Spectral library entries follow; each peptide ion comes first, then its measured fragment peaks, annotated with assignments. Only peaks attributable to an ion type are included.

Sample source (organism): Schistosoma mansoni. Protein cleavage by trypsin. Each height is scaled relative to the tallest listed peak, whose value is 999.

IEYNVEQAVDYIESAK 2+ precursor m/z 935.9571
129.102 735 y1-H2O
130.087 263 y1-NH3
136.075 999 imm(Y)
147.113 361 y1
201.123 375 y2-NH3
215.138 629 a2
243.133 821 b2
286.140 193 internal AVD
305.182 278 y3
407.155 181 internal EYN
416.210 154 y4-H2O
434.224 271 y4
547.315 257 y5
710.364 449 y6
825.402 436 y7
924.476 201 y8
995.507 384 y9
1106.529 217 y10-NH3
1123.561 203 y10
1252.603 485 y11
Confidence: very high, 99%

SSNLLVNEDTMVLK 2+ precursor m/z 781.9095
129.102 999 y1-H2O
130.086 390 y1-NH3
147.113 685 y1
260.196 258 y2
261.120 138 a3
289.114 493 b3
315.168 156 internal SNL
341.218 273 internal NLL
359.264 195 y3
374.204 261 a4
384.188 150 b4-H2O
402.198 413 b4
460.167 143 internal NEDT
591.349 150 y5
949.468 480 y8
1048.534 533 y9
Confidence: very high, 99%

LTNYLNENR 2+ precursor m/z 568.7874
84.045 106 imm(E-H2O)
86.097 999 imm(L/I)
87.056 88 imm(N)
102.055 72 imm(E)
136.076 232 imm(Y)
158.092 57 y1-NH3
175.119 225 y1
187.144 108 a2
197.128 62 b2-H2O
215.138 65 b2
272.134 41 y2-NH3
289.161 160 y2
532.246 110 y4
645.330 102 y5
808.394 111 y6
922.440 98 y7
1023.480 50 y8
Confidence: very high, 99%

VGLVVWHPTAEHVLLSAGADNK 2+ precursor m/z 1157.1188
159.090 119 imm(W)
201.123 113 internal LS
261.155 340 y2
270.181 732 b3
324.144 303 internal WH
341.254 313 a4
369.249 841 b4
376.184 98 y3
423.211 162 internal VWH
504.240 258 y5
536.244 503 internal PTAEH
575.277 323 y6
635.317 445 internal PTAEHV
654.397 184 b6
662.311 517 y7
713.386 99 b13^2
763.464 103 a7
775.396 111 y8
791.452 604 b7
888.475 430 y9
1124.599 116 y11
1189.642 154 b11
1326.708 209 b12
1425.764 237 b13
1504.750 209 y15-H2O
1522.787 999 y15
1659.835 245 y16
Confidence: very high, 99%